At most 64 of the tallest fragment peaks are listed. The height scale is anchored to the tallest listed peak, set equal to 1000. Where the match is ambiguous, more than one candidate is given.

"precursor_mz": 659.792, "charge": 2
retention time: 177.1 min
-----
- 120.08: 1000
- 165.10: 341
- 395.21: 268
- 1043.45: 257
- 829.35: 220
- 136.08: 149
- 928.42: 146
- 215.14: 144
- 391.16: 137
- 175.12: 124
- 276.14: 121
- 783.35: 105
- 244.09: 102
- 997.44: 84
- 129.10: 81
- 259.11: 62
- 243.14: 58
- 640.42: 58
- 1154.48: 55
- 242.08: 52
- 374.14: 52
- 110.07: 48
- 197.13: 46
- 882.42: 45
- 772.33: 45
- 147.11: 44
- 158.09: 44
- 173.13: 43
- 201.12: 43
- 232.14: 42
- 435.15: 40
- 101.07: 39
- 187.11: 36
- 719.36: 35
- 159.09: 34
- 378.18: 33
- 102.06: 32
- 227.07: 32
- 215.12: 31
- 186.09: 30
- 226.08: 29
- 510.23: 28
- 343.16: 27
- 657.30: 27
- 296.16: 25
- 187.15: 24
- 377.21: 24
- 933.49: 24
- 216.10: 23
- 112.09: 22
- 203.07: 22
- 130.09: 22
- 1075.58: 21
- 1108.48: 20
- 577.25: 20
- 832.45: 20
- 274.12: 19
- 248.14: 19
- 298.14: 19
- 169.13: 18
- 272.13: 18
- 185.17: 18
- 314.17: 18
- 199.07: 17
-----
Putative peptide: FQDVGS[Formyl]FDYGR (confidence 90%)
Chemical formula: C59H79N15O20 | Calculated mass: 1317.5626 Da | Cleavages seen: 9 of 10 | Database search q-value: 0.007 | Neutral mass: 1317.569 Da
Annotated peaks: 101.07 is immonium Q | 112.09 is immonium R-NH3 | 120.08 is immonium F | 136.08 is immonium Y | 158.09 is y1-NH3 | 175.12 is y1 | 215.12 is y2-NH3 | 216.10 is QD-CO internal | 232.14 is y2 | 244.09 is QD internal | 248.14 is a2 | 259.11 is b2-NH3 | 272.13 is DVG internal | 276.14 is b2 | 343.16 is QDV internal | 374.14 is b3-NH3 | 378.18 is y3-NH3 | 391.16 is b3 | 395.21 is y3 | 435.15 is GS[Formyl]FD internal | 510.23 is y4 | 577.25 is y10-H2O++ | 657.30 is y5 | 772.33 is y6 | 829.35 is y7 | 928.42 is y8 | 1043.45 is y9 | 1154.48 is y10-NH3

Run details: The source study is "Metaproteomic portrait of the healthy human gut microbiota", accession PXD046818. Sample conditions: organism: human gut metagenome; material: feces; clinical group: healthy. Cleavage enzyme: trypsin. The measurements used orbitrap as the mass spectrometer and HCD for fragmentation.